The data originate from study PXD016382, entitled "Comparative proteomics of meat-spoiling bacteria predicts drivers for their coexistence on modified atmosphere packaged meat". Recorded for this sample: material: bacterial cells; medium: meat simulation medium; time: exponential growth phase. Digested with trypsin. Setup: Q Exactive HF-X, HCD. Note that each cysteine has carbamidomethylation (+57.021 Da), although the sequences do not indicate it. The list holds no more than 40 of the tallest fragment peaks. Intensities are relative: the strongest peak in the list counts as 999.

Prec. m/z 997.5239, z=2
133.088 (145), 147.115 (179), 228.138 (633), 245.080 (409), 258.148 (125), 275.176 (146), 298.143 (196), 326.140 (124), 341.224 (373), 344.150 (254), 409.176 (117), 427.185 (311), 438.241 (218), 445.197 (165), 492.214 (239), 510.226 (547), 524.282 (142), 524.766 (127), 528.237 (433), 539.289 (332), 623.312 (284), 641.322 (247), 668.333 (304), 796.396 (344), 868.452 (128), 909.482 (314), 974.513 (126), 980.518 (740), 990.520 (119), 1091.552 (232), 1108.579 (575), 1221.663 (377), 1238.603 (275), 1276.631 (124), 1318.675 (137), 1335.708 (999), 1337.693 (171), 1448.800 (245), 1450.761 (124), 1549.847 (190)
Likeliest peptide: EDVTTINLQALQETYQK (0.99)
Modifications: none | Elemental formula: C86H140N22O32 | Share of listed intensity explained: 76% | Cleavages seen: 15 of 16 | Neutral mass: 1993.033 Da
Peak assignments: 147.115 = y1; 228.138 = IN internal; 245.080 = b2; 258.148 = y2-NH3; 275.176 = y2; 326.140 = b3-H2O; 341.224 = INL internal; 344.150 = b3; 427.185 = b4-H2O; 438.241 = y3; 445.197 = b4; 528.237 = b5-H2O; 539.289 = y4; 641.322 = b6-H2O; 668.333 = y5; 796.396 = y6; 868.452 = b8-H2O; 909.482 = y7; 980.518 = y8; 1091.552 = y9-NH3; 1108.579 = y9; 1221.663 = y10; 1318.675 = y11-NH3; 1335.708 = y11; 1448.800 = y12; 1549.847 = y13